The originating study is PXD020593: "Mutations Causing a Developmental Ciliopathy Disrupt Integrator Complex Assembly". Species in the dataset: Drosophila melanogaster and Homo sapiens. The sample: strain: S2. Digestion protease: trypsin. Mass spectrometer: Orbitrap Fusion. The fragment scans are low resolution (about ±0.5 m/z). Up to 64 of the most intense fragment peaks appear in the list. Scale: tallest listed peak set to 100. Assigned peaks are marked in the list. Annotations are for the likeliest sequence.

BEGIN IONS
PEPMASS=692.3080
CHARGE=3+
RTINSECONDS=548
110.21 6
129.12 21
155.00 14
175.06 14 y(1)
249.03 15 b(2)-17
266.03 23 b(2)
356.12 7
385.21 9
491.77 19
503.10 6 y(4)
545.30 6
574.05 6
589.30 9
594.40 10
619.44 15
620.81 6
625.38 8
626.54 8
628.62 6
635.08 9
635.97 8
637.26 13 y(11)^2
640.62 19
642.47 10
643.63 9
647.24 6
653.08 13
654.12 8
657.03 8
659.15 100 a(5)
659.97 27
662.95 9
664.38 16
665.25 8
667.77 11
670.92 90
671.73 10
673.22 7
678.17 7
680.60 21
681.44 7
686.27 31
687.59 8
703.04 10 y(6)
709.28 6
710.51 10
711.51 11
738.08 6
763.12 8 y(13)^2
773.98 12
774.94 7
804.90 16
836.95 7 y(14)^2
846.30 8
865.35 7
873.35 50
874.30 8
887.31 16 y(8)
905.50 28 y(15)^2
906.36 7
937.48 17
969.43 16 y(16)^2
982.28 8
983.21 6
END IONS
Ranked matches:
#1 HQHM[Oxidation]HDRDDLAAEQAER - 0.99
Theoretical neutral mass: 2073.9035 Da
Error: -0.6 ppm
Explained intensity: 28%
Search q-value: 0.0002
Protein: FACT complex subunit spt16 (dre4, Q8IRG6)
Location: 760-776
Taxon: Drosophila melanogaster
Observed mass: 2073.902 Da
Residues whose order the peaks leave open: H5-D6, R7-D9, L10-A11, A12-E13, Q14-E16